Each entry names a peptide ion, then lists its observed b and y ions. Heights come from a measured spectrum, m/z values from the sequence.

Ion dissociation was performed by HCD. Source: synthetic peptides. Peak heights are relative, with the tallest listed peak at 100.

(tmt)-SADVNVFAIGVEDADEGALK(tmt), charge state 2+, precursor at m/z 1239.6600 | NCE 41
317.202 16 <b1>
376.276 36 <y1>
388.239 10 <b2>
489.360 17 <y2>
503.266 100 <b3>
560.397 6 <y3>
602.335 26 <b4>
617.418 17 <y4>
716.378 66 <b5>
746.461 13 <y5>
815.446 27 <b6>
861.488 4 <y6>
932.525 8 <y7>
962.514 16 <b7>
1033.552 10 <b8>
1047.552 3 <y8>
1146.636 2 <b9>
1176.595 2 <y9>
1275.663 1 <y10>
1332.684 2 <y11>

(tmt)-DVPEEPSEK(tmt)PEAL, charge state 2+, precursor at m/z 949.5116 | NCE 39
345.197 100 <b1>
429.234 3 <y4>
444.266 30 <b2>
541.318 3 <b3>
670.361 8 <b4>
735.398 3 <b9²⁺>
786.492 6 <y5>
799.404 9 <b5>
848.446 2 <b11²⁺>
1002.567 1 <y7>
1099.620 6 <y8>
1112.531 2 <b8>
1228.662 1 <y9>
1454.758 2 <y11>

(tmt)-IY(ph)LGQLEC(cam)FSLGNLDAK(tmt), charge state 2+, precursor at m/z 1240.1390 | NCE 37
343.254 53 <b1>
376.276 49 <y1>
447.313 100 <y2>
562.340 27 <y3>
586.284 43 <b2>
675.424 14 <y4>
699.368 17 <b3>
756.389 12 <b4>
789.467 12 <y5>
846.488 34 <y6>
884.448 31 <b5>
959.572 14 <y7>
997.532 13 <b6>
1046.604 28 <y8>
1126.575 20 <b7>
1193.673 8 <y9>
1353.703 18 <y10>
1482.746 13 <y11>

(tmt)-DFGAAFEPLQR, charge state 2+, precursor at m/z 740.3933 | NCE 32
175.119 41 <y1>
303.178 5 <y2>
345.197 48 <b1>
492.266 15 <b2>
513.314 100 <y4>
549.287 13 <b3>
620.324 26 <b4>
642.357 6 <y5>
691.361 42 <b5>
789.425 11 <y6>
838.430 36 <b6>
860.462 15 <y7>
931.500 8 <y8>
967.472 100 <b7>
988.521 23 <y9>
1064.525 4 <b8>
1135.589 43 <y10>
1177.609 10 <b9>
1305.668 9 <b10>

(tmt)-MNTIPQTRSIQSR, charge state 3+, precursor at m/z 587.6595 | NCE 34
175.119 33 <y1>
262.151 5 <y2>
361.211 12 <b1>
373.717 4 <y6²⁺>
390.210 4 <y3>
424.241 4 <y7²⁺>
475.254 16 <b2>
503.294 4 <y4>
536.797 18 <y9²⁺>
576.301 100 <b3>
586.326 12 <b8²⁺>
590.326 16 <y5>
593.339 5 <y10²⁺>
629.842 5 <b9²⁺>
643.862 7 <y11²⁺>
686.384 5 <b10²⁺>
689.385 44 <b4>
700.884 30 <y12²⁺>
750.414 16 <b11²⁺>
793.930 18 <b12²⁺>
914.497 2 <b6>
1072.586 4 <y9>

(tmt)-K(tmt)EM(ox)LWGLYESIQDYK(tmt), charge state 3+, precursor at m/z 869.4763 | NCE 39
270.173 1 <y2²⁺>
294.218 3 <b1²⁺>
358.739 26 <b2²⁺>
376.276 54 <y1>
432.257 15 <b3²⁺>
488.799 15 <b4²⁺>
539.339 100 <y2>
581.838 14 <b5²⁺>
587.428 10 <b1>
610.349 40 <b6²⁺>
654.366 36 <y3>
666.891 21 <b7²⁺>
748.423 7 <b8²⁺>
782.425 37 <y4>
812.944 5 <b9²⁺>
856.460 3 <b10²⁺>
863.506 3 <b3>
895.509 11 <y5>
976.590 2 <b4>
982.541 15 <y6>
1111.583 8 <y7>
1219.691 1 <b6>
1274.647 5 <y8>
1387.731 1 <y9>
1444.752 3 <y10>

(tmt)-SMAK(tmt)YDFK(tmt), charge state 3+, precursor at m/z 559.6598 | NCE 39
317.202 24 <b1>
376.276 28 <y1>
438.772 11 <b4²⁺>
448.243 18 <b2>
519.280 13 <b3>
520.304 9 <b5²⁺>
523.344 88 <y2>
577.818 100 <b6²⁺>
579.850 9 <y5²⁺>
615.368 12 <y6²⁺>
638.371 17 <y3>
651.352 5 <b7²⁺>
680.889 14 <y7²⁺>
801.434 17 <y4>
1154.628 2 <b6>

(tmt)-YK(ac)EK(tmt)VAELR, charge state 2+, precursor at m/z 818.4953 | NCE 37
175.119 59 <y1>
288.203 100 <y2>
393.234 23 <b1>
417.246 5 <y3>
472.808 7 <y6²⁺>
488.283 12 <y4>
525.323 8 <b4²⁺>
537.329 3 <y7²⁺>
563.339 17 <b2>
574.858 11 <b5²⁺>
587.351 9 <y5>
610.376 18 <b6²⁺>
622.382 4 <y8²⁺>
674.897 31 <b7²⁺>
692.382 20 <b3>
731.440 11 <b8²⁺>
944.609 13 <y6>
1049.640 13 <b4>
1073.652 11 <y7>
1148.708 10 <b5>
1219.745 12 <b6>
1243.757 17 <y8>
1348.788 16 <b7>